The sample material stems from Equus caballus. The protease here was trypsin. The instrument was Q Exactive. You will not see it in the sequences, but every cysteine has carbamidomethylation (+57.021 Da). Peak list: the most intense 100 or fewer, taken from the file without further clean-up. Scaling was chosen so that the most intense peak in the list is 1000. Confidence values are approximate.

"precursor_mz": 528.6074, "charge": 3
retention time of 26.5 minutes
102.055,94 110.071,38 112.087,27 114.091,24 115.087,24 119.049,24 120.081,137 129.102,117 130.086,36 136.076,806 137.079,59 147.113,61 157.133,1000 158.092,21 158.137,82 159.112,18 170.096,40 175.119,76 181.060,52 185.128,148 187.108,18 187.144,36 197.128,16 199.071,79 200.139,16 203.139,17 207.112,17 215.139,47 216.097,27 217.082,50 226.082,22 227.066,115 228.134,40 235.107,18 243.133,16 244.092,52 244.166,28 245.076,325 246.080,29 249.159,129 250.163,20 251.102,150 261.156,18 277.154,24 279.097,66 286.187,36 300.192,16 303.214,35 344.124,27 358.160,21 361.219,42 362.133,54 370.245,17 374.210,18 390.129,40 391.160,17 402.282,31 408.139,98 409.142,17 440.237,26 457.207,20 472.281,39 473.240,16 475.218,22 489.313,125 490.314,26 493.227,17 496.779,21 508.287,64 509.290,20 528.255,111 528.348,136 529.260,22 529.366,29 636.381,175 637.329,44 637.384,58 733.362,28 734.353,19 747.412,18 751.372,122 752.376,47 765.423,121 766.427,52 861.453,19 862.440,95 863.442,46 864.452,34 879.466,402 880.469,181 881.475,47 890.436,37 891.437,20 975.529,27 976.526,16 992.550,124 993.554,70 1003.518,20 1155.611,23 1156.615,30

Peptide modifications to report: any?
The answer is no.

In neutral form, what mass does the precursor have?
1582.800 Da. Working: subtract the proton mass 1.00728 from the m/z, then multiply by 3.

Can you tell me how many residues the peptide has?
13 residues.

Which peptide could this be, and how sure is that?
AIEDYINEFSVRK 99%

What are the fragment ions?
157.133: a2
136.076: immonium Y
879.466: y7
245.076: int(ED)
880.469: y7 13C
636.381: y5
251.102: int(DY-CO)
185.128: b2
120.081: immonium F
249.159: int(YI-CO)
489.313: y4
992.550: y8
765.423: y6
129.102: y1-H2O
227.066: int(ED-H2O)
408.139: int(EDY)
862.440: y7-NH3
102.055: immonium E
158.137: a2 13C
993.554: y8 13C
279.097: int(DY)
147.113: y1
137.079: immonium Y 13C
637.384: y5 13C
766.427: y6 13C
244.092: int(NE)
217.082: int(ED-CO)
215.139: int(IE-CO)
881.475: y7 13C2
863.442: y7-NH3 13C
228.134: int(IN)
390.129: int(EDY-H2O)
130.086: y1-NH3
286.187: y2-NH3
303.214: y2
864.452: y7-NH3 13C2
402.282: y3
1156.615: y9 13C
246.080: int(ED) 13C
975.529: y8-NH3
216.097: int(NE-CO)
112.087: immonium R-NH3
440.237: y7++
490.314: y4 13C
277.154: int(YI)
1155.611: y9
226.082: int(NE-H2O)
358.160: int(IED)
496.779: y8++
250.163: int(YI-CO) 13C
861.453: y7-H2O
747.412: y6-H2O
159.112: int(SV-CO)
187.108: int(SV)
235.107: int(FS)
374.210: y6-H2O++
207.112: int(FS-CO)
391.160: int(NEF)
409.142: int(EDY) 13C
976.526: y8-NH3 13C
243.133: int(IE)
200.139: int(IN-CO)

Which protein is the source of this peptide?
Complement component C9 (C9, P48770), residues 497 to 509.